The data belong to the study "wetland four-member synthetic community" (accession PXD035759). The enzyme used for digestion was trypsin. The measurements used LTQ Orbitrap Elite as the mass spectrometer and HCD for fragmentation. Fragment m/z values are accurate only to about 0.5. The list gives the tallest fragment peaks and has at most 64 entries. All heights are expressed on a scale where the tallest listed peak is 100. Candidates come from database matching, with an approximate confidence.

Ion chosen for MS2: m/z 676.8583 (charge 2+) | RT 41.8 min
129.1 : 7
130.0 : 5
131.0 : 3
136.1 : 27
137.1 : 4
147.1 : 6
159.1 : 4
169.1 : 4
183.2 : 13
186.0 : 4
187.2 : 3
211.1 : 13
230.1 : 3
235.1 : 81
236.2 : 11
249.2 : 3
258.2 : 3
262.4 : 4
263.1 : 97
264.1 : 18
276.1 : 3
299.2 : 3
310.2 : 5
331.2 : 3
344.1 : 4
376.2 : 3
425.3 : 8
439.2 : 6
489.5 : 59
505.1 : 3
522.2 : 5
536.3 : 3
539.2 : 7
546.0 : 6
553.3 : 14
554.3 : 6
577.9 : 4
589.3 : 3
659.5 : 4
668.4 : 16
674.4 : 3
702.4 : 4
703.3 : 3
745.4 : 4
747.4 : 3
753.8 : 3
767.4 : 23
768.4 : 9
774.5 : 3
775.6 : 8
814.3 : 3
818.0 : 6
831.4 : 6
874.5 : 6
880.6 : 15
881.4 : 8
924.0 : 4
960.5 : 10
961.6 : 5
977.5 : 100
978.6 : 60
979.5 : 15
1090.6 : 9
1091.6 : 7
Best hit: VYIPLVDNYEK
Match confidence: 99%
Modified residues: none; Formula: C64H97N13O19; Calculated mass: 1351.7024 Da; Precursor mass error: -0.2 ppm; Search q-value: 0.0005; Protein's organism: Ruminiclostridium cellulolyticum; Observed mass: 1351.702 Da; Residues the ladder does not order: V1-Y2, V6-D7
What each peak is: y(1)-H2O+ = 129.1; immonium Y = 136.1; y(1)+ = 147.1; a(2)+ = 235.1; y(2)-H2O+ = 258.2; b(2)+ = 263.1; y(2)+ = 276.1; b(3)+ = 376.2; y(3)+ = 439.2; y(8)++ = 489.5; y(4)-NH3+ = 536.3; y(9)++ = 546.0; y(4)+ = 553.3; y(4)+ 13C = 554.3; y(6)+ = 767.4; y(6)+ 13C = 768.4; y(7)+ = 880.6; y(7)+ 13C = 881.4; y(8)-NH3+ = 960.5; y(8)-NH3+ 13C = 961.6; y(8)+ = 977.5; y(8)+ 13C = 978.6; y(9)+ = 1090.6; y(9)+ 13C = 1091.6